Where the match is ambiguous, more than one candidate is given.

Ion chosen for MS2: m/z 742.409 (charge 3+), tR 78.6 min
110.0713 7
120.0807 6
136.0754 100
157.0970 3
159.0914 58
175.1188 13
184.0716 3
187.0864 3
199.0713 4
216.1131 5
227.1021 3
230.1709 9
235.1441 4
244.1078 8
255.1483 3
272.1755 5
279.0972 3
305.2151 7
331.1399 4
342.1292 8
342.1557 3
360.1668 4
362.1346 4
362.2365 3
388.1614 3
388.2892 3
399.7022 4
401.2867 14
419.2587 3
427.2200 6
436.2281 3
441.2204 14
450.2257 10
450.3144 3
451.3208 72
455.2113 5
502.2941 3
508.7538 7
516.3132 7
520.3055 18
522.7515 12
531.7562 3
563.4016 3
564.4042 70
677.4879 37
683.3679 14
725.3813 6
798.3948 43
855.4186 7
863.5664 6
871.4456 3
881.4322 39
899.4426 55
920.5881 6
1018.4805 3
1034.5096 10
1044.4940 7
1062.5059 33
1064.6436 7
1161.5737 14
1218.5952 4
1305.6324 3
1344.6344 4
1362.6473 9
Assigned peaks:
451.32,y1 +K(tmtpro)
564.40,y2 +I
677.49,y3 +L
863.57,y4 +W
920.59,y5 +G
1064.64,y7 +GS
362.24,b1 +(tmtpro)-G
419.26,b2 +G
520.31,b3 +T
683.37,b4 +Y
798.39,b5 +D
899.44,b6 +T
1062.51,b7 +Y
1161.57,b8 +V
1218.60,b9 +G
1305.63,b10 +S
1362.65,b11 +G
502.29,b3-H2O
881.43,b6-H2O
1044.49,b7-H2O
1344.63,b11-H2O
871.45,a6
1034.51,a7
157.10,internal VG
216.11,internal GW-CO
244.11,internal GW
279.10,internal YD
331.14,internal SGW
388.16,internal GSGW
136.08,imm Y
159.09,imm W
305.22,cleaved tag
Ranking:
1. (tmtpro)-GGTYDTYVGSGWLIK(tmtpro) | 99%
Modified residues: a TMTpro tag on the N-terminus and a TMTpro tag on K15 | Formula: C91[13C]14H159N19[15N]4O29 | Intensity explained: 78% | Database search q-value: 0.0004 | Residues the ladder does not order: none

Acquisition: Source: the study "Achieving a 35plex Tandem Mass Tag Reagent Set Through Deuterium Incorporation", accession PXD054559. This one is from Homo sapiens. Sample conditions: material: cells. The sample was digested using trypsin. Precursors were fragmented using HCD.